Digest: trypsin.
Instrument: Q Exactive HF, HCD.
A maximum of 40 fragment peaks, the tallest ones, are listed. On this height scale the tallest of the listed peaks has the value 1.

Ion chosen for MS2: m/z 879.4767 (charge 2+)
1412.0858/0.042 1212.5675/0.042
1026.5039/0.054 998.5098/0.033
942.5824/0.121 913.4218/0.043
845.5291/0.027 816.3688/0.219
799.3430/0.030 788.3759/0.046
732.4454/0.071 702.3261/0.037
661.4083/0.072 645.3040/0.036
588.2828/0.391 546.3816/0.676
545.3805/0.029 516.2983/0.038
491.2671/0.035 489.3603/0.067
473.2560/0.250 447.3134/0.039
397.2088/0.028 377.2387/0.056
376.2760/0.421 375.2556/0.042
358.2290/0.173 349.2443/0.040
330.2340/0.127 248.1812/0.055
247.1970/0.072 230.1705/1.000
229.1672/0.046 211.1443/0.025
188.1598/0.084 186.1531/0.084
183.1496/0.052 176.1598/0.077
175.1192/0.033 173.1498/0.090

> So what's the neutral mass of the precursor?
It comes to 1756.939 Da, via (m/z − 1.00728) × 2.

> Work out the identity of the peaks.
{"y(1) +K(tmt)": 376.2760, "y(2) +L": 489.3603, "y(3) +G": 546.3816, "y(4) +D": 661.4083, "y(5) +A": 732.4454, "y(6) +I": 845.5291, "y(7) +P": 942.5824, "b(1) +(tmt)-Q": 358.2290, "b(2) +D": 473.2560, "b(3) +D": 588.2828, "b(4) +G": 645.3040, "b(5) +G": 702.3261, "b(6) +N": 816.3688, "b(7) +P": 913.4218, "b(8) +I": 1026.5039, "b(10) +AD": 1212.5675, "b(6)-NH3": 799.3430, "a(1)": 330.2340, "a(6)": 788.3759, "a(8)": 998.5098, "internal-PI-CO": 183.1496, "internal-PI": 211.1443, "internal-PIAD": 397.2088, "tag ion": 230.1705}

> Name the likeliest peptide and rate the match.
* (tmt)-QDDGGNPIADGLK(tmt)	99%

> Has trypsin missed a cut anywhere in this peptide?
No.

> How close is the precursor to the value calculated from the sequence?
The computed m/z is 879.4753; the error is therefore +1.5 ppm.